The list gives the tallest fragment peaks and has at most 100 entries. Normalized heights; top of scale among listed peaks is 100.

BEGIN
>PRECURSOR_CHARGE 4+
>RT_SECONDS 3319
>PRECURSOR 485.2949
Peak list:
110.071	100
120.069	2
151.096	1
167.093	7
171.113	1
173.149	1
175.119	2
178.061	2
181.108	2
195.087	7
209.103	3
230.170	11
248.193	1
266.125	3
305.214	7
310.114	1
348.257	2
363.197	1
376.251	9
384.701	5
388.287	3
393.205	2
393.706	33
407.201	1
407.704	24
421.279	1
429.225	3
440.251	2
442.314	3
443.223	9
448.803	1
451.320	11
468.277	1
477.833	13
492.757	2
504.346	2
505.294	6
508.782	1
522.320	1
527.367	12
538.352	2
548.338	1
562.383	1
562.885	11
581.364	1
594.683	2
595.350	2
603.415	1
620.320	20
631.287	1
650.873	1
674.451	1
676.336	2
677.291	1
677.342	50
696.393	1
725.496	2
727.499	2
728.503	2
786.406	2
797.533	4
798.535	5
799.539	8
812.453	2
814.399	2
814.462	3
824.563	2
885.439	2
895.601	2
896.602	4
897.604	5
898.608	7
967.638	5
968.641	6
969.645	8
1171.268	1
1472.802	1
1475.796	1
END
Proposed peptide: (tmtpro)-AEDGHAVAK(tmtpro)K(tmtpro), probability 99%
PTMs: a TMTpro tag on the N-terminus, a TMTpro tag on K9 and a TMTpro tag on K10
Elemental formula: C67[13C]21H147N17[15N]6O24
Theoretical neutral mass: 1937.1516 Da
Precursor mass error: -0.6 ppm
Share of listed intensity explained: 66%
Cleavages seen: 9 of 9
Observed mass: 1937.150 Da
Peak annotations:
110.071  immonium H
167.093  internal-GH-CO
171.113  internal-AV
181.108  internal-HA-CO
195.087  internal-GH
209.103  internal-HA
266.125  internal-GHA
305.214  whole tag
310.114  internal-DGH
348.257  a1
376.251  b1
407.704  b5++
421.279  y6+++
442.314  y2++
443.223  b6++
451.320  y1
477.833  y3++
492.757  b7++
504.346  internal-AK(tmtpro)
505.294  b2
527.367  y4++
562.885  y5++
603.415  internal-VAK(tmtpro)
620.320  b3
674.451  internal-AVAK(tmtpro)
677.342  b4
786.406  a5
814.399  b5
885.439  b6

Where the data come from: The material is from Homo sapiens. The protein sample was treated with trypsin for digestion. Fragment spectra were generated by HCD and measured on Orbitrap Exploris 480.